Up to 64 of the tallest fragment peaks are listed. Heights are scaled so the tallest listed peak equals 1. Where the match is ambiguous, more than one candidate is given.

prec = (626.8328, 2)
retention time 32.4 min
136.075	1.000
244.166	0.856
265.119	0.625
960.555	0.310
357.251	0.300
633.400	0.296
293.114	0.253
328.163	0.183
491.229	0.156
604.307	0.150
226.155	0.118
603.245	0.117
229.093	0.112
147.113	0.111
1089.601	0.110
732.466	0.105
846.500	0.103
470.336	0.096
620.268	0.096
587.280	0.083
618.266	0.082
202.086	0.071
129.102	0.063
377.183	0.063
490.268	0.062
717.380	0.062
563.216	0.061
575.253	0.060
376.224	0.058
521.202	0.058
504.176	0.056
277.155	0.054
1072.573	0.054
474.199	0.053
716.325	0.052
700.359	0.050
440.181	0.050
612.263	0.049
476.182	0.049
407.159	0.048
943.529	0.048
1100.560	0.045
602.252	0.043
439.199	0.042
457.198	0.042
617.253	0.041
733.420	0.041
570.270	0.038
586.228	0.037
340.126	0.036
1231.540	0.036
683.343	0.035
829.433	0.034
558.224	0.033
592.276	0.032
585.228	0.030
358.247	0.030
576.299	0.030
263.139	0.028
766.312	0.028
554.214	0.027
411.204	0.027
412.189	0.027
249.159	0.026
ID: YENNVYILPK
Chance of being right: 99%
Modified residues: none | Elemental formula: C59H89N13O17 | Calculated monoisotopic mass: 1251.6499 Da | Explained intensity: 79% | Bond coverage: 9 of 9 | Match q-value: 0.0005 | Protein match: Uncharacterized protein (I4F81_007219, A0ACC3C397) | Protein positions: 438-447 | Precursor neutral mass: 1251.651 Da
Peak annotations:
136.075	1.000 <immonium Y>
244.166	0.856 <y2>
265.119	0.625 <a2>
960.555	0.310 <y8>
357.251	0.300 <y3>
633.400	0.296 <y5>
293.114	0.253 <b2>
328.163	0.183 <NNV internal>
491.229	0.156 <NNVY internal>
604.307	0.150 <?>
226.155	0.118 <y2-H2O>
603.245	0.117 <b5-NH3>
229.093	0.112 <NN internal>
147.113	0.111 <y1>
1089.601	0.110 <y9>
732.466	0.105 <y6>
846.500	0.103 <y7>
470.336	0.096 <y4>
620.268	0.096 <b5>
587.280	0.083 <?>
618.266	0.082 <?>
202.086	0.071 <?>
129.102	0.063 <y1-H2O>
377.183	0.063 <NVY internal>
490.268	0.062 <NVYI internal>
717.380	0.062 <?>
563.216	0.061 <?>
575.253	0.060 <?>
376.224	0.058 <VYI internal>
521.202	0.058 <b4>
504.176	0.056 <b4-NH3>
277.155	0.054 <YI internal>
1072.573	0.054 <y9-NH3>
474.199	0.053 <?>
716.325	0.052 <?>
700.359	0.050 <?>
440.181	0.050 <?>
612.263	0.049 <?>
476.182	0.049 <?>
407.159	0.048 <b3>
943.529	0.048 <y8-NH3>
1100.560	0.045 <?>
602.252	0.043 <b5-H2O>
439.199	0.042 <?>
457.198	0.042 <?>
617.253	0.041 <?>
733.420	0.041 <?>
570.270	0.038 <?>
586.228	0.037 <?>
340.126	0.036 <?>
1231.540	0.036 <?>
683.343	0.035 <?>
829.433	0.034 <?>
558.224	0.033 <?>
592.276	0.032 <a5>
585.228	0.030 <?>
358.247	0.030 <?>
576.299	0.030 <?>
263.139	0.028 <VY internal>
766.312	0.028 <b6-NH3>
554.214	0.027 <?>
411.204	0.027 <?>
412.189	0.027 <?>
249.159	0.026 <YI-CO internal>

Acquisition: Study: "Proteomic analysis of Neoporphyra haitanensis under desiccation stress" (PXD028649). Source species: Pyropia haitanensis. Conditions of this sample: material: thalli; treatment: desiccation to 5% relative water content. The protease here was trypsin. Data were collected with HCD fragmentation on Orbitrap Fusion Lumos.